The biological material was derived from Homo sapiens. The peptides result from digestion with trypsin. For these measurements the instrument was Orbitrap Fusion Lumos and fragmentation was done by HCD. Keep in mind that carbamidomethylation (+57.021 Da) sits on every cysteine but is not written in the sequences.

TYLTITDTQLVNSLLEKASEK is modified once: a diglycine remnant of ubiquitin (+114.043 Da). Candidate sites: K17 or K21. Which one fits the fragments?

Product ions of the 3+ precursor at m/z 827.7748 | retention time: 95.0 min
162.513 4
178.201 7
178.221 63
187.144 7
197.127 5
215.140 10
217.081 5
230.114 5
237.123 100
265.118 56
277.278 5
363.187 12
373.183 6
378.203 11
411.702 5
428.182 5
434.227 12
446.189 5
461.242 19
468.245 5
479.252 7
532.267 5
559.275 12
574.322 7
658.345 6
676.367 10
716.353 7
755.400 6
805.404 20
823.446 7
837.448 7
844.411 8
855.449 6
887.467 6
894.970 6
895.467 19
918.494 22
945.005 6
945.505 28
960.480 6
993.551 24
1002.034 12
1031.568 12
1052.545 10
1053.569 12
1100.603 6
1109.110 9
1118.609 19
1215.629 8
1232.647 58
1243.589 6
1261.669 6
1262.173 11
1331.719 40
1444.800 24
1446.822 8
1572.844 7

Localized to K17: TYLTITDTQLVNSLLEK(gg)ASEK. Take y3 at 363.187 and y4 at 434.227: this evidence fits K17 and not K21.

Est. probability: 99%
Assignments:
187.144,int(LT-28)
197.127,int(LT-18)
215.140,int(LT)
217.081,int(TD)
230.114,int(TQ)
237.123,a2
265.118,b2
363.187,y3
378.203,b3
434.227,y4
446.189,int(TDTQ)
461.242,b4-18
479.252,b4
574.322,b5-18
658.345,y5-18
676.367,y5
805.404,y6
837.448,y14^2+
894.970,y15^2+
918.494,y7
945.505,y16^2+
1002.034,y17^2+
1031.568,y8
1052.545,y18^2+
1100.603,y9-18
1109.110,y19^2+
1118.609,y9
1215.629,y10-17
1232.647,y10
1331.719,y11
1444.800,y12
1572.844,y13